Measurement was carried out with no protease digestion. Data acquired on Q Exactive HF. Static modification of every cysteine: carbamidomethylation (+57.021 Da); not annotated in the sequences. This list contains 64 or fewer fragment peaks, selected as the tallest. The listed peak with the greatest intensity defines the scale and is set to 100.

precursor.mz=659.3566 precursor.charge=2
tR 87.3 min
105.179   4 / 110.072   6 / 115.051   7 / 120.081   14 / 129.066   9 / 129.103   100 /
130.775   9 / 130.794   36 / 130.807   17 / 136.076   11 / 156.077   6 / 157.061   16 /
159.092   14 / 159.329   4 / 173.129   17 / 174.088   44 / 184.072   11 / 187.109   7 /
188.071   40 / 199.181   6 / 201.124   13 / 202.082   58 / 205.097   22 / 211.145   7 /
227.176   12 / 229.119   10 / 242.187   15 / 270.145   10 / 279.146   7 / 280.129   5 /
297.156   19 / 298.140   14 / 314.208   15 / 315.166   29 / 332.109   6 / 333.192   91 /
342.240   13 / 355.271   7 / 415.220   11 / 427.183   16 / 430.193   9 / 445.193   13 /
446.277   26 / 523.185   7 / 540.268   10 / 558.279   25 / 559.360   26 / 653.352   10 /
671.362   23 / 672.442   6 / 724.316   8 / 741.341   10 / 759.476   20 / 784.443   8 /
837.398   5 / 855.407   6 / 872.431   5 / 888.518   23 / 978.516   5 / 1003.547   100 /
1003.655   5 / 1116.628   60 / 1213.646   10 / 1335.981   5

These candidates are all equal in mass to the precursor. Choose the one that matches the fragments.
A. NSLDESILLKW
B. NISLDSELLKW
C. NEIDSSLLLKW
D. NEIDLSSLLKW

Option A, NSLDESILLKW.

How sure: 0.99
Peaks accounted for: imm(W) = 159.092, int(SL-CO) = 173.129, a2 = 174.088, b2-H2O = 184.072, int(IL-CO) = 199.181, int(SL) = 201.124, b2 = 202.082, y1 = 205.097, int(IL) = 227.176, int(LD) = 229.119, int(LK) = 242.187, b3-H2O = 297.156, b3-NH3 = 298.140, int(SIL) = 314.208, b3 = 315.166, int(DES) = 332.109, y2 = 333.192, int(LLK) = 355.271, b4 = 430.193, int(SLDE) = 445.193, y3 = 446.277, y4 = 559.360, y5 = 672.442, b7-H2O = 741.341, y6 = 759.476, b8-NH3 = 855.407, b8 = 872.431, y7 = 888.518, y8 = 1003.547, y9 = 1116.628